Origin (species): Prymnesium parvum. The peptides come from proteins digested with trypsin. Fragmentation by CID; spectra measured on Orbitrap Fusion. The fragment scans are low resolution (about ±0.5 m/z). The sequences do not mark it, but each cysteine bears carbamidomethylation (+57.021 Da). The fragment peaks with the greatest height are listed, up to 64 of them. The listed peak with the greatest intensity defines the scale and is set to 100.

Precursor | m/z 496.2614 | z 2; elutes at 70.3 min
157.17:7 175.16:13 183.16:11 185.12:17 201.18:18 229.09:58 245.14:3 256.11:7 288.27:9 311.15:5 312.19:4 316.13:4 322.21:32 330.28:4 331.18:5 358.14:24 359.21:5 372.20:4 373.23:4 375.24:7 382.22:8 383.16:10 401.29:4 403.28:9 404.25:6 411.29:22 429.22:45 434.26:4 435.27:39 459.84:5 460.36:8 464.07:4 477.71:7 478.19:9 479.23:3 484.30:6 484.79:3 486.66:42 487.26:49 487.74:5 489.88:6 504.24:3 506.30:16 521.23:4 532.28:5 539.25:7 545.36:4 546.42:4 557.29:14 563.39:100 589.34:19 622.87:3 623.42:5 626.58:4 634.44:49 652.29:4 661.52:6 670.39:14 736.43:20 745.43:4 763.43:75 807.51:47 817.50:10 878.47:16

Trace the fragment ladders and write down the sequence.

The precursor has m/z 496.2614 and charge 2+, which gives a neutral mass of 990.508 Da.

Here is the y series, read from the C-terminus and starting from water plus a proton (19.018):
y1 175.16: +156.14 = R
y2 322.21: +147.05 = F
y3 435.27: +113.06 = L/I
y4 506.30: +71.03 = A
y5 563.39: +57.09 = G
y6 634.44: +71.05 = A
y7 763.43: +128.99 = E
y8 878.47: +115.04 = D
Difference between MH+ and the last y ion: 113.05 = L/I

Reading from the N-terminal end, the b series starts at a proton (1.007):
b2 229.09: +228.08 = a gap that fits D + L/I, or E + V, or M + P, or N + N (order open)
b3 358.14: +129.05 = E
b4 429.22: +71.08 = A
b? 557.29: +128.07 = a gap that fits K/Q, or A + G (order open)
b? 670.39: +113.10 = L/I
b? 817.50: +147.11 = F
Beyond the last b ion, up to the whole peptide (MH+, less water): 156.00 = R

Match: LDEAGALFR, calculated mass 990.513 Da. Note that the steps do not separate L from I.

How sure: very strong
Fragment ions: 563.39 (y5), 763.43 (y7), 229.09 (b2), 634.44 (y6), 487.26 (precursor-H2O^2), 429.22 (b4), 435.27 (y3), 322.21 (y2), 358.14 (b3), 411.29 (b4-H2O), 201.18 (a2), 506.30 (y4), 878.47 (y8), 670.39 (b7), 557.29 (b6), 175.16 (y1), 817.50 (b8), 382.22 (y7^2), 157.17 (y1-H2O), 539.25 (b6-H2O), 359.21 (b3 isotope), 545.36 (y5-H2O), 652.29 (b7-H2O), 330.28 (a3), 745.43 (y7-H2O)